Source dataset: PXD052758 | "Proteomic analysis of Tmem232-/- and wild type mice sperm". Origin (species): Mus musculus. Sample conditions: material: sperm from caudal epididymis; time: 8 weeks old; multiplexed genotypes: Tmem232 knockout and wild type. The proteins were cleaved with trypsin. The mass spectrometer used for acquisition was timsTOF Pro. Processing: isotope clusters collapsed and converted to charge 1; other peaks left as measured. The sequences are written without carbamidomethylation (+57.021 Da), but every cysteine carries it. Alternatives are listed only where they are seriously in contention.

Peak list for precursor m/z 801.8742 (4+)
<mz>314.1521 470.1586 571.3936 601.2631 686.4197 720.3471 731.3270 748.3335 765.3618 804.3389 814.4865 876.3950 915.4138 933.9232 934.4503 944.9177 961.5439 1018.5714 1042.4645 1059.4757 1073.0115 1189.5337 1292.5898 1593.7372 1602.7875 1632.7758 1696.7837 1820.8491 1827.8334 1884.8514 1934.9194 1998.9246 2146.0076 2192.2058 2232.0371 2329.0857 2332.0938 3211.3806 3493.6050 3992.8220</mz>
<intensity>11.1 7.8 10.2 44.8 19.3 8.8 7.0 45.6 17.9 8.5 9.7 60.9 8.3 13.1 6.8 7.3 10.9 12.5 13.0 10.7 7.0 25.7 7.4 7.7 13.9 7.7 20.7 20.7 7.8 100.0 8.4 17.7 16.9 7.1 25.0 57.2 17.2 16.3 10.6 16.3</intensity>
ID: CPETLFQPSFIGMESAGIHETTYNSIM[Oxidation]K [0.85]; else CPETLFQPSFIGM[Oxidation]ESAGIHETTYNSIMK [0.05]
The site of the modification is ambiguous.
Calculated monoisotopic mass: 3203.4614 Da | Matched intensity: 59% | Measured neutral mass: 3203.468 Da | Residues the ladder does not order: C1-L5, P8-S9, F10-I11, E14-E20, T21-K28
Annotated peaks under the best match:
601.2631: b5
748.3335: b6
876.3950: b7
933.9232: y17-18^2
1042.4645: b9-18
1073.0115: y19^2
1189.5337: b10-18
1696.7837: y15
1820.8491: y17-64
1827.8334: y16
1884.8514: y17
2232.0371: b20
2329.0857: y21